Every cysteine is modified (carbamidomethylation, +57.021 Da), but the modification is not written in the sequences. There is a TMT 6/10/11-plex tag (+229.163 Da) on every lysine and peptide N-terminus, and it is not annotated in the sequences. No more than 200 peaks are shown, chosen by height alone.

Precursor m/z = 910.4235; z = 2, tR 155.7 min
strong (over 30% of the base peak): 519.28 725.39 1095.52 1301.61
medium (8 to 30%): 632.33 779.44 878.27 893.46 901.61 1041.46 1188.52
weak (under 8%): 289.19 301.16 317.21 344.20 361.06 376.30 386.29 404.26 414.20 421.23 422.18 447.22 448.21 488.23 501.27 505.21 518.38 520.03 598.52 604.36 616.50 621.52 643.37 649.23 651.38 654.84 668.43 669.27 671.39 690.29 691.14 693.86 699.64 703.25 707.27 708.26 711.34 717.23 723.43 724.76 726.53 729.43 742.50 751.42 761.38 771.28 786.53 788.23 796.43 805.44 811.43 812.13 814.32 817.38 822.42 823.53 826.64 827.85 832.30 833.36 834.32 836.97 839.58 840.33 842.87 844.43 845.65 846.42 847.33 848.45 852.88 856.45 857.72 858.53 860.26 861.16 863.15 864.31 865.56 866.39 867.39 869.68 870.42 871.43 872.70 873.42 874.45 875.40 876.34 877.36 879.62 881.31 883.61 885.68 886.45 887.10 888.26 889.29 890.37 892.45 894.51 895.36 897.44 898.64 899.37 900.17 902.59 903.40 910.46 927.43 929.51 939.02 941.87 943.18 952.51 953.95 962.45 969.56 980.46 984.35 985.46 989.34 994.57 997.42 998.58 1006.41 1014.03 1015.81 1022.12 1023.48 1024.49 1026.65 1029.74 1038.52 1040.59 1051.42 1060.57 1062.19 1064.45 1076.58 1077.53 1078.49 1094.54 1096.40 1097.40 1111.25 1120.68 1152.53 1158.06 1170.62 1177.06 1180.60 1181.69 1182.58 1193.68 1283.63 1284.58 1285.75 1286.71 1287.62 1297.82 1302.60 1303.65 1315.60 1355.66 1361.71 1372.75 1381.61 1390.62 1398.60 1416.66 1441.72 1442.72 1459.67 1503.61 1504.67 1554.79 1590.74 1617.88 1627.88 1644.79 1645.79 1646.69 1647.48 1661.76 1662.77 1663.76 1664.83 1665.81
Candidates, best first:
  SSDLFNSDGYGSWR - high
Formula: C77[13C]4H115N20[15N]O27 | Theoretical neutral mass: 1818.8376 Da | Precursor mass error: -2.8 ppm | Share of listed intensity explained: 63% | Cleavages seen: 12 of 13 | Protein match: C3 and PZP-like, alpha-2-macroglobulin domain containing 8 (Mug6, A0A8I6AG69) | Residues: 695-708 | Order taken from the database: W13-R14
Assigned peaks: y6 = 725.39; b8 = 1095.52; y11 = 1301.61; b3 = 519.28; prec-H2O^2 = 901.61; y10 = 1188.52; b5 = 779.44; y9 = 1041.46; b6 = 893.46; b4 = 632.33; b8 isotope = 1096.40; y13 = 1503.61; b10 = 1315.60; b8-H2O = 1077.53; y11 isotope = 1302.60; b11 = 1372.75; y6 isotope = 726.53; b9 = 1152.53; y8 = 927.43; a10 = 1287.62; y4-NH3 = 488.23; y6-NH3 = 708.26; y12 = 1416.66; b12 = 1459.67; b7 = 980.46; a5 = 751.42; b6 isotope = 894.51; y7 = 840.33; y12-H2O = 1398.60; y7-H2O = 822.42; y6-H2O = 707.27; y4 = 505.21; y9-H2O = 1023.48; b2 = 404.26; y11-NH3 = 1284.58; b3-H2O = 501.27; a2 = 376.30; y11-NH3 isotope = 1285.75; y7-H2O isotope = 823.53; y13 isotope = 1504.67

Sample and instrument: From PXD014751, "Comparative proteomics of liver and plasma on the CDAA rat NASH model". Sample: Rattus norvegicus. The sample: strain: Han Wistar (RjHan:WI); time: 12 weeks on diet; diet: CDAA and CSAA animals mixed in one TMT plex. The digestion used trypsin. Instrument and fragmentation method: Orbitrap Fusion Lumos, CID. The fragment scans are low resolution (about ±0.5 m/z).